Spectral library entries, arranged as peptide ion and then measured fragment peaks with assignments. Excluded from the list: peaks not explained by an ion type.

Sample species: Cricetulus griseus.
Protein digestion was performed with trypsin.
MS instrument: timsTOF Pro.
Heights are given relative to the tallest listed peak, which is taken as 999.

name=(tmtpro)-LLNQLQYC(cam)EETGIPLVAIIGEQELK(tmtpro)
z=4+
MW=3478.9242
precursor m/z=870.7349
773.4820 , 999 (b4)
136.0770 , 947 (imm(Y))
1014.6250 , 893 (b6)
886.5660 , 888 (b5)
1007.5670 , 612 (y6)
451.3180 , 559 (y1)
693.4480 , 434 (y3)
564.4020 , 362 (y2)
645.4270 , 336 (b3)
531.3790 , 267 (b2)
418.2980 , 249 (b1)
950.5430 , 234 (y5)
821.5040 , 223 (y4)
1120.6550 , 175 (y7)
1177.6920 , 152 (b7)
1735.8550 , 129 (b12-18)
494.3320 , 110 (int. PLVAI)
990.5390 , 109 (y6-17)
$$$$
Est. probability: 99%